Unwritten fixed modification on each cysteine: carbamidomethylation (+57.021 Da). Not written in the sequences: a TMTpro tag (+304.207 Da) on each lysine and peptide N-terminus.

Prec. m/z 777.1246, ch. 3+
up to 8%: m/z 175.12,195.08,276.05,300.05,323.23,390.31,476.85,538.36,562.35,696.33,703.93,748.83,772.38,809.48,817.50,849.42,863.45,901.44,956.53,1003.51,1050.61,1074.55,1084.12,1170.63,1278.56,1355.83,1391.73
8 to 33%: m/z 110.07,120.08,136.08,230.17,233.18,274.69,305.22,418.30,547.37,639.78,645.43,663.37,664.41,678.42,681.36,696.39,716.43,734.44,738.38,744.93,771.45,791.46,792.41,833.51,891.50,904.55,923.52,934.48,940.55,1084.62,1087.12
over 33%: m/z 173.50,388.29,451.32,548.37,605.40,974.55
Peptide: IYDLNKPEAEPK
Probability correct: 0.99
Precursor mass error: +0.4 ppm | Explained intensity: 41% | Protein's organism: Mus musculus | Neutral mass: 2328.352 Da
Assignments:
imm. Y: 136.08
y2++: 274.69
intact tag: 305.22
a1: 390.31
b1: 418.30
y1: 451.32
y2: 548.37
b6++: 678.42
b3: 696.39
y7++: 703.93
p-NH3+++: 771.45
b8++: 791.46
b4: 809.48
y9++: 817.50
b10++: 891.50
b5: 923.52
y11++: 956.53
y6: 974.55
b6: 1355.83

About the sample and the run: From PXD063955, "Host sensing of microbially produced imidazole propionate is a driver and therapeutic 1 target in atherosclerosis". Source species: Mus musculus. Proteolysis was carried out with trypsin. The fragmentation method was HCD, and the measurements were made on Orbitrap Fusion.